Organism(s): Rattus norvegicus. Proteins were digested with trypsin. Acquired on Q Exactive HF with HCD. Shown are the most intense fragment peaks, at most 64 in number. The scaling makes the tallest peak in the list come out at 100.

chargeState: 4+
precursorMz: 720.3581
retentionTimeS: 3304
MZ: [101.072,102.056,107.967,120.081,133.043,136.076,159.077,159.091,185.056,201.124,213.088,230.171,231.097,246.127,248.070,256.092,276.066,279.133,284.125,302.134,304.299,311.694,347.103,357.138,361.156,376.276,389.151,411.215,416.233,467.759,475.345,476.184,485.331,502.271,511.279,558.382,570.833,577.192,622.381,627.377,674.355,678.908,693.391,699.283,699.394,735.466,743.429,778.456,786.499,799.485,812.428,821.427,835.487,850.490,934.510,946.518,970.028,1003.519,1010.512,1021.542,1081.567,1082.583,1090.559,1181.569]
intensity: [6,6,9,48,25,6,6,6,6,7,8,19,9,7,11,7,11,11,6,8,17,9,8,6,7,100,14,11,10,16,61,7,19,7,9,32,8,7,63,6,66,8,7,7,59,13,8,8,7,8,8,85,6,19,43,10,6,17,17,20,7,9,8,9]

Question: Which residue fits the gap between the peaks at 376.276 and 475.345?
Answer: gap=99.069; residue=valine (V); residue mass=99.068

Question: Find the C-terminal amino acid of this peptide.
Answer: Lysine (K)

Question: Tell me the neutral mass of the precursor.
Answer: 2877.403 Da [(m/z − 1.00728) × 4].

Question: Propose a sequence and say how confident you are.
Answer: (tmt)-SIEDFLSC(cam)LDSATEAC(cam)DIM(ox)VK(tmt) 0.99

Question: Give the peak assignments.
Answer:
102.056  imm E
120.081  imm F
133.043  imm C(cam)
159.077  SA internal
201.124  LS internal
213.088  TE-H2O internal
230.171  intact tag
231.097  TE internal
248.070  SC(cam) internal
276.066  C(cam)D internal
284.125  ATE-H2O internal
302.134  ATE internal
311.694  y3 2+
347.103  AC(cam)D internal
361.156  LSC(cam) internal
376.276  y1
389.151  C(cam)LD internal
475.345  y2
476.184  SC(cam)LD internal
558.382  y3-CH4SO
622.381  y3
674.355  b4
735.466  y4
821.427  b5
850.490  y5
934.510  b6
946.518  y6-CH4SO
1010.512  y6
1021.542  b7
1081.567  y7
1181.569  b8

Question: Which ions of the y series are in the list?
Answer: y1, y2, y3, y4, y5, y6 and y7.

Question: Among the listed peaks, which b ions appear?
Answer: b4, b5, b6, b7 and b8.